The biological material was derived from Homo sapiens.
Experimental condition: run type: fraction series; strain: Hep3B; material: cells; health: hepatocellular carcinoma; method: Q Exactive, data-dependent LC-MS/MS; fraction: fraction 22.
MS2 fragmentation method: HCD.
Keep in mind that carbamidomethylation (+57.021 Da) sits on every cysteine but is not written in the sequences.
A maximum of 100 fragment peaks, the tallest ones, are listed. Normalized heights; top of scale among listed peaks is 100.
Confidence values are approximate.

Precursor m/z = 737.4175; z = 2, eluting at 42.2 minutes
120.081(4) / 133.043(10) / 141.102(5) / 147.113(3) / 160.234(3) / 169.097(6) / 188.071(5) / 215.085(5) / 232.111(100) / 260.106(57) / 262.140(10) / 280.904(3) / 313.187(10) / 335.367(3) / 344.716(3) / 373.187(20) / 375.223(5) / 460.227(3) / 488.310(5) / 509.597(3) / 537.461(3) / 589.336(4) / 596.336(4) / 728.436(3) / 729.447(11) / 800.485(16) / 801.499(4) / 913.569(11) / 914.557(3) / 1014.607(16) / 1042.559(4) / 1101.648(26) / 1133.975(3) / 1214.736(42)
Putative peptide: CVLSTLAQLLLDK [0.99]
Modifications: only the fixed ones | Elemental formula: C65H116N16O20S | Monoisotopic mass: 1472.8273 Da | Bonds covered: 10 of 12 | Protein's organism: Homo sapiens | Measured neutral mass: 1472.820 Da | Residues whose order the peaks leave open: C1-V2, Q8-L9
Interpreted peaks: 133.043 = a1 | 147.113 = y1 | 232.111 = a2 | 260.106 = b2 | 262.140 = y2 | 313.187 = LAQ internal | 373.187 = b3 | 375.223 = y3 | 460.227 = b4 | 488.310 = y4 | 729.447 = y6 | 800.485 = y7 | 913.569 = y8 | 1014.607 = y9 | 1101.648 = y10 | 1214.736 = y11